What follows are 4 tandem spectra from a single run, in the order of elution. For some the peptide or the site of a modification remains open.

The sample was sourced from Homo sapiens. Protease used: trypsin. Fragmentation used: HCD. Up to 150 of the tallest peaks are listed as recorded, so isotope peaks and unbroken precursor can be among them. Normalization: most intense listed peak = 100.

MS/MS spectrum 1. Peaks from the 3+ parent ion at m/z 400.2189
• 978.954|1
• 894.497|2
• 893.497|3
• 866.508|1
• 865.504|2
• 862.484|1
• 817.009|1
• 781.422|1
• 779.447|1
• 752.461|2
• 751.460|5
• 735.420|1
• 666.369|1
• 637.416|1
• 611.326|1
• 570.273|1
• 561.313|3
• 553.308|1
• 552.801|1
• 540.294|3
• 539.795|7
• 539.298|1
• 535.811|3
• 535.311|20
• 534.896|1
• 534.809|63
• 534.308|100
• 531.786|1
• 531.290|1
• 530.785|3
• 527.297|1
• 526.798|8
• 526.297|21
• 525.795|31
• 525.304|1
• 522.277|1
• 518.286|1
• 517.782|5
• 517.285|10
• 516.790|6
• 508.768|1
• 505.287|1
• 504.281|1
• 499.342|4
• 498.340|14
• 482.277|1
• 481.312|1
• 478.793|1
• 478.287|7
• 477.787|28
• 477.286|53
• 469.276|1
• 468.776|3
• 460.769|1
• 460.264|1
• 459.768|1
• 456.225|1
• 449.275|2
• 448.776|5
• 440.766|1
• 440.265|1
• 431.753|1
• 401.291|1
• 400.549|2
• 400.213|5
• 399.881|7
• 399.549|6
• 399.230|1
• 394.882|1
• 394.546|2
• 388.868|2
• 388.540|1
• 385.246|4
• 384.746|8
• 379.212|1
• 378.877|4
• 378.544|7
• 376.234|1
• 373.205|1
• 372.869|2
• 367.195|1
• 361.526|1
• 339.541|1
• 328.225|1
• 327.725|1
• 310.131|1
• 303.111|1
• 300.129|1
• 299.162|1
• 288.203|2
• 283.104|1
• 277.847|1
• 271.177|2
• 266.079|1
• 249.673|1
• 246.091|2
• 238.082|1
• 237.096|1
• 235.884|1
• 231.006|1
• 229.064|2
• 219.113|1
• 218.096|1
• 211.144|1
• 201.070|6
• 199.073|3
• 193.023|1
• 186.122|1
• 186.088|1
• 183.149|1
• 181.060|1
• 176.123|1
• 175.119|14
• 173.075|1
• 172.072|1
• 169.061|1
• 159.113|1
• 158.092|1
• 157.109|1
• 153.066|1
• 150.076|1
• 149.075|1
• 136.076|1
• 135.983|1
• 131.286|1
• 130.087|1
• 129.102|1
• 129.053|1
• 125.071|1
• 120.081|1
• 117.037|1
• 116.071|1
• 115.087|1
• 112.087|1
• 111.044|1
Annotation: y1 +R at 175.119 | y2 +I at 288.203 | y4 +PL at 498.340 | y4^2+ at 249.673 | y5^2+ +R at 327.725 | y6^2+ +N at 384.746 | y7^2+ +Q at 448.776 | y8^2+ +G at 477.286 | y9^2+ +N at 534.308 | b2 +MN at 246.091 | b3 +G at 303.111 | y1-H2O at 157.109 | y1-NH3 at 158.092 | y2-NH3 at 271.177 | y4-NH3 at 481.312 | y5-NH3 at 637.416 | y6-NH3 at 751.460 | y6-NH3^2+ at 376.234 | y7-NH3^2+ at 440.265 | y8-NH3^2+ at 468.776 | y9-NH3^2+ at 525.795 | b2-NH3 at 229.064 | a2 at 218.096 | precursor-NH3^3+ at 394.546 | internal-NG at 172.072 | internal-PL-CO at 183.149 | internal-GQ at 186.088 | internal-PL at 211.144 | internal-NGQ at 300.129 | immonium R-NH3 at 112.087 | y1 iso1 at 176.123 | y5^2+ iso1 at 328.225 | y6^2+ iso1 at 385.246 | precursor-NH3^3+ iso1 at 394.882 | y7^2+ iso1 at 449.275 | y8-NH3^2+ iso1 at 469.276 | y8^2+ iso1 at 477.787 | y8^2+ iso2 at 478.287 | y8^2+ iso3 at 478.793 | y4 iso1 at 499.342 | y9-NH3^2+ iso1 at 526.297 | y9-NH3^2+ iso2 at 526.798 | y9-NH3^2+ iso3 at 527.297 | y9^2+ iso1 at 534.809 | y9^2+ iso2 at 535.311 | y9^2+ iso3 at 535.811 | y6-NH3 iso1 at 752.461
Best match: MNGQNRPLIR
Est. probability: 0.99
Other possibilities: none close
Elemental formula: C49H87N19O14S

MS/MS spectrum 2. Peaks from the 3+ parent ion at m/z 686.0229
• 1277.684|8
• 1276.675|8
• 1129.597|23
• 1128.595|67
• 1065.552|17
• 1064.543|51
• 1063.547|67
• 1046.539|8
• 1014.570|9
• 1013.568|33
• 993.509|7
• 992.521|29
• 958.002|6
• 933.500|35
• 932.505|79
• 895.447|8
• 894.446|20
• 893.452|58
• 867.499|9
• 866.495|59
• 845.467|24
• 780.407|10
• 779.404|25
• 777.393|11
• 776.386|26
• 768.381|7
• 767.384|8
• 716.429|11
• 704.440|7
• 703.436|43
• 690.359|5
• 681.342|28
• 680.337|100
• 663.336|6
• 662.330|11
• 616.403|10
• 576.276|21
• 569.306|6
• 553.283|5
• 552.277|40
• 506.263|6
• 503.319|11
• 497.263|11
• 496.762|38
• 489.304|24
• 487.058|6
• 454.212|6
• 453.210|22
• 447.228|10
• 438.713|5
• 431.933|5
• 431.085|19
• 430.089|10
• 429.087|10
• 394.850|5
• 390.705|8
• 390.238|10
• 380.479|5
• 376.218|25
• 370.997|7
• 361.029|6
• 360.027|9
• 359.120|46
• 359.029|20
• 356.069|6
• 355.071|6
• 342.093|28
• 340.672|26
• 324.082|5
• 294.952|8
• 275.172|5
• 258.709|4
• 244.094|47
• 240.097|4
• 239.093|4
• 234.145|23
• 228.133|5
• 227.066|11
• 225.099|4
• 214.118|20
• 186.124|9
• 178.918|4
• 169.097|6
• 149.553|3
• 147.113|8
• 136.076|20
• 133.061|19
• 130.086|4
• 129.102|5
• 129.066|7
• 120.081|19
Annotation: y1 +K at 147.113 | y3 +GA at 275.172 | y4 +T at 376.218 | y5 +L at 489.304 | y7 +NI at 716.429 | y8 +E at 845.467 | y9 +S at 932.505 | y10 +M at 1063.547 | b2 +HS at 225.099 | b4 +VE at 453.210 | b5 +V at 552.277 | b6 +Q at 680.337 | b6^2+ at 340.672 | b7 +V at 779.404 | b8 +N at 893.452 | b8^2+ at 447.228 | b9 +V at 992.521 | b9^2+ at 496.762 | y1-H2O at 129.102 | y1-NH3 at 130.086 | b6-H2O at 662.330 | b8-NH3^2+ at 438.713 | internal-GA at 129.066 | internal-VN-CO at 186.124 | internal-VN at 214.118 | internal-VQ at 228.133 | internal-EN at 244.094 | b4 iso1 at 454.212 | b9^2+ iso1 at 497.263 | b5 iso1 at 553.283 | b6-H2O iso1 at 663.336 | b6 iso1 at 681.342 | b7 iso1 at 780.407 | y10 iso1 at 1064.543 | y10 iso2 at 1065.552
Best match: HSVEVQVNVMSENILTGAK picked at isotope +1
Est. probability: 0.90
Other possibilities: none close
Elemental formula: C87H147N25O30S

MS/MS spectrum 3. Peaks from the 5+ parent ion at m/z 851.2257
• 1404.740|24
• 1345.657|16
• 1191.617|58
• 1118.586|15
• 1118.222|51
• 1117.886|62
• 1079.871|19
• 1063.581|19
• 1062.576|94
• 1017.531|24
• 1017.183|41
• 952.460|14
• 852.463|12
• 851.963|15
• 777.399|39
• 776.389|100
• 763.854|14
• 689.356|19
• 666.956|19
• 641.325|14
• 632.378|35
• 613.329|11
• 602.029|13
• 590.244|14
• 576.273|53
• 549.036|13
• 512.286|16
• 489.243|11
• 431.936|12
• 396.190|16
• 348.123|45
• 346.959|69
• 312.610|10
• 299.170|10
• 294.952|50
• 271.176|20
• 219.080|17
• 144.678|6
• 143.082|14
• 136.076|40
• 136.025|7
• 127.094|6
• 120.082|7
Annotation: y4 at 489.243 | y5 +S at 576.273 | y6 +L at 689.356 | y7 +S at 776.389 | y27^3+ at 1017.183 | b2 +SM at 219.080 | b3 +E at 348.123 | b5 +IE at 590.244 | internal-FFT at 396.190 | immonium F at 120.082 | immonium Y at 136.076 | y7 iso1 at 777.399
Best match: SMEIEVLVDADPVVDSSQKRYRAASAFFTYVSLSQEGR picked at isotope +1
Est. probability: 0.60
Other possibilities: none close

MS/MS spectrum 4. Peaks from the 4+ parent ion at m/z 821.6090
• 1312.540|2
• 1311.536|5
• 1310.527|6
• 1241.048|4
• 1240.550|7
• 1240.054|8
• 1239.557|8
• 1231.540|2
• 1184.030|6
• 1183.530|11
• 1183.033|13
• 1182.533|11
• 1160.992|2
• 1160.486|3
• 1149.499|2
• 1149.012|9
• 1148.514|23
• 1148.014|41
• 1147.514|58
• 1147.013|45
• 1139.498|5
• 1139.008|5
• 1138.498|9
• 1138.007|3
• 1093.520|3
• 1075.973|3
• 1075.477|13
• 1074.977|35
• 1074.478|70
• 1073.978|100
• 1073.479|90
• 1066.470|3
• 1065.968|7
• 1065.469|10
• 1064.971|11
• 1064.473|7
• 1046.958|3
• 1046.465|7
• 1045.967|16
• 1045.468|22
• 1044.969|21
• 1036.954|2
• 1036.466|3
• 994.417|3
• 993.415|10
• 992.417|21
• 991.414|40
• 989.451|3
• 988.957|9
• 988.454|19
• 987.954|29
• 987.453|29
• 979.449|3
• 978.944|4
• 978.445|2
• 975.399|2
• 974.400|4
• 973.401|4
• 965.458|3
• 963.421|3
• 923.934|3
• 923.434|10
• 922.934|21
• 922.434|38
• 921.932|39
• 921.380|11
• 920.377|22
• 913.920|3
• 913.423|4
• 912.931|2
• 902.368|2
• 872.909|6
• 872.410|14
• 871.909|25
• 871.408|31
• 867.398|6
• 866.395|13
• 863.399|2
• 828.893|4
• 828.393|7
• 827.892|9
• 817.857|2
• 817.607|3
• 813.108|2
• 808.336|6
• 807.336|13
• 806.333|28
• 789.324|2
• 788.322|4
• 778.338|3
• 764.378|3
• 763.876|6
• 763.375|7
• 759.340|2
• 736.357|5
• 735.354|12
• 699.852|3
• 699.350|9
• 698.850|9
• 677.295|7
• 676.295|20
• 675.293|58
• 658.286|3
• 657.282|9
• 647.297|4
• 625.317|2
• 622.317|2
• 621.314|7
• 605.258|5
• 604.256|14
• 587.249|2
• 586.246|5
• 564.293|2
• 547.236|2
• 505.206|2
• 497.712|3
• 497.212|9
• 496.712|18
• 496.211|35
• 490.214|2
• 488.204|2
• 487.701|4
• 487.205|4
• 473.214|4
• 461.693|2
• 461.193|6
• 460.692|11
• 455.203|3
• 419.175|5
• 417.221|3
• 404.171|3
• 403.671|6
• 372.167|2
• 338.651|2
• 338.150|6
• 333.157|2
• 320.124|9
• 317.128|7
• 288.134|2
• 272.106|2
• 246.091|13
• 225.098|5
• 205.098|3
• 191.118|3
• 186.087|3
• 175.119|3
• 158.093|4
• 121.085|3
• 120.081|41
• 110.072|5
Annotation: y1 +R at 175.119 | y3 +QN at 417.221 | y4 +F at 564.293 | y5 +G at 621.314 | y6 +N at 735.354 | y7 +M at 866.395 | y8 +V at 965.458 | y9 +Q at 1093.520 | y10^2+ +R at 625.317 | y11^2+ +F at 698.850 | y12^2+ +E at 763.375 | y13^2+ +E at 827.892 | y14^2+ +S at 871.408 | y15^2+ +T at 921.932 | y16^2+ +M at 987.453 | y17^2+ +D at 1044.969 | y18^2+ +G at 1073.479 | y19^2+ +F at 1147.013 | y20^2+ +A at 1182.533 | y21^2+ +N at 1239.557 | b2 +HS at 225.098 | b3 +F at 372.167 | b4 +T at 473.214 | b5 +M at 604.256 | b6 +A at 675.293 | b6^2+ at 338.150 | b7 +M at 806.333 | b7^2+ at 403.671 | b8 +N at 920.377 | b8^2+ at 460.692 | b9 +A at 991.414 | b9^2+ at 496.211 | b12 +FGD at 1310.527 | y1-NH3 at 158.093 | y15-H2O^2+ at 912.931 | y15-NH3^2+ at 913.423 | y16-H2O^2+ at 978.445 | y16-NH3^2+ at 978.944 | y18-H2O^2+ at 1064.473 | y18-NH3^2+ at 1064.971 | y19-H2O^2+ at 1138.007 | b4-H2O at 455.203 | b5-H2O at 586.246 | b6-H2O at 657.282 | b7-H2O at 788.322 | b8-H2O at 902.368 | b9-H2O at 973.401 | b9-H2O^2+ at 487.205 | b9-NH3^2+ at 487.701 | a6 at 647.297 | a7 at 778.338 | a9 at 963.421 | internal-NA at 186.087 | internal-FG at 205.098 | internal-MN at 246.091 | internal-AMN at 317.128 | internal-FGD at 320.124 | internal-NAF at 333.157 | immonium H at 110.072 | immonium F at 120.081 | immonium F iso1 at 121.085 | b6^2+ iso1 at 338.651 | b7^2+ iso1 at 404.171 | b8^2+ iso1 at 461.193 | b8^2+ iso2 at 461.693 | b9-NH3^2+ iso1 at 488.204 | b9^2+ iso1 at 496.712 | b9^2+ iso2 at 497.212 | b9^2+ iso3 at 497.712 | b5-H2O iso1 at 587.249 | b5 iso1 at 605.258 | y5 iso1 at 622.317 | b6-H2O iso1 at 658.286 | b6 iso1 at 676.295 | b6 iso2 at 677.295 | y11^2+ iso1 at 699.350 | y11^2+ iso2 at 699.852 | y6 iso1 at 736.357 | y12^2+ iso1 at 763.876 | y12^2+ iso2 at 764.378 | b7-H2O iso1 at 789.324 | b7 iso1 at 807.336 | b7 iso2 at 808.336 | y13^2+ iso1 at 828.393 | y13^2+ iso2 at 828.893 | y7 iso1 at 867.398 | y14^2+ iso1 at 871.909 | y14^2+ iso2 at 872.410 | y14^2+ iso3 at 872.909 | y15-NH3^2+ iso1 at 913.920 | b8 iso1 at 921.380 | y15^2+ iso1 at 922.434 | y15^2+ iso2 at 922.934 | y15^2+ iso3 at 923.434 | b9-H2O iso1 at 974.400 | b9-H2O iso2 at 975.399 | y16-NH3^2+ iso1 at 979.449 | y16^2+ iso1 at 987.954 | y16^2+ iso2 at 988.454 | y16^2+ iso3 at 988.957 | b9 iso1 at 992.417 | b9 iso2 at 993.415 | b9 iso3 at 994.417 | y17^2+ iso1 at 1045.468 | y17^2+ iso2 at 1045.967 | y17^2+ iso3 at 1046.465 | y18-NH3^2+ iso1 at 1065.469 | y18-NH3^2+ iso2 at 1065.968 | y18-NH3^2+ iso3 at 1066.470 | y18^2+ iso1 at 1073.978 | y18^2+ iso2 at 1074.478 | y18^2+ iso3 at 1074.977 | y19^2+ iso1 at 1147.514 | y19^2+ iso2 at 1148.014 | y19^2+ iso3 at 1148.514 | y20^2+ iso1 at 1183.033 | y20^2+ iso2 at 1183.530 | y20^2+ iso3 at 1184.030 | y21^2+ iso1 at 1240.054 | y21^2+ iso2 at 1240.550 | y21^2+ iso3 at 1241.048 | b12 iso1 at 1311.536 | b12 iso2 at 1312.540
Best match: HSFTMAMNAFGDMTSEEFRQVMNGFQNR
Est. probability: 0.99
Other possibilities: none close
Elemental formula: C139H207N41O44S4